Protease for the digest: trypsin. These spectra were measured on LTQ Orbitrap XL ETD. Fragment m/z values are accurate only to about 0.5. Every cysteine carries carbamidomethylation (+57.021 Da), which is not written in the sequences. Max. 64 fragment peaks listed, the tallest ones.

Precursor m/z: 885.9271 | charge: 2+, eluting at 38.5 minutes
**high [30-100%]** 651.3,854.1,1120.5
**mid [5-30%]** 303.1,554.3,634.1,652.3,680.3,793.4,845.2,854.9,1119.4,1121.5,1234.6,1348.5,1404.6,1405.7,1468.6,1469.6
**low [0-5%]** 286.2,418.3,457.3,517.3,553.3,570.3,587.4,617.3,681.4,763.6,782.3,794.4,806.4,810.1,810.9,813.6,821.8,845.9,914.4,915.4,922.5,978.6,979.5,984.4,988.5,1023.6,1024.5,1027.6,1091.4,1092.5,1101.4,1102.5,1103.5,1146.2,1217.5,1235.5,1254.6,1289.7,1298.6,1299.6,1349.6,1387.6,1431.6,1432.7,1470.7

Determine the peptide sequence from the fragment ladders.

Charge 2+ and m/z 885.9271 put the neutral mass of the precursor at 1769.840 Da.

y series, C-terminal residue first, counted from water plus a proton (19.018):
y2 303.1: +284.1 = perhaps F + H, or H + M(+15.99), or K/Q + R (order unknown)
y3 418.3: +115.2 = D
y4 517.3: +99.0 = V
y5 680.3: +163.0 = Y
y6 793.4: +113.1 = L/I
y7 922.5: +129.1 = E
y8 1023.6: +101.1 = T
y9 1120.5: +96.9 = P
y10 1234.6: +114.1 = N
y11 1348.5: +113.9 = N
Last y ion to whole peptide (MH+): 422.3 = a gap that this step does not resolve

b ions read from the N-terminal end; the starting point is a proton (1.007):
b(n) 651.3: +650.3 = a gap that this step does not resolve
b(n) 978.6: +327.3 = a gap that this step does not resolve
b(n) 1091.4: +112.8 = L/I
b(n) 1254.6: +163.2 = Y
b(n) 1468.6: +214.0 = perhaps D + V, or L/I + T (order unknown)
Step from the final b ion to the whole peptide (MH+ - H2O): 284.2 = perhaps F + H, or H + M(+15.99), or K/Q + R (order unknown)

Sequence with mass gaps: <422.3>NNPTELYVD<284.1>. L = Leu or Ile.

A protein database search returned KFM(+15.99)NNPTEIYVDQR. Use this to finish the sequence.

422.3 = KFM(+15.99) (calculated 422.199)
284.1 = QR (calculated 284.160)
Whole peptide: calculated 1769.841 Da, measured 1769.840.

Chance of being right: 99%
What each peak is: 286.2 -> y2-NH3, 303.1 -> y2, 418.3 -> y3, 517.3 -> y4, 634.1 -> b5-NH3, 651.3 -> b5, 652.3 -> b5 13C, 680.3 -> y5, 681.4 -> y5 13C, 793.4 -> y6, 794.4 -> y6 13C, 922.5 -> y7, 978.6 -> b8, 979.5 -> b8 13C, 1023.6 -> y8, 1024.5 -> y8 13C, 1091.4 -> b9, 1092.5 -> b9 13C, 1102.5 -> y9-H2O, 1120.5 -> y9, 1121.5 -> y9 13C, 1234.6 -> y10, 1235.5 -> y10 13C, 1254.6 -> b10, 1348.5 -> y11, 1349.6 -> y11 13C, 1468.6 -> b12, 1469.6 -> b12 13C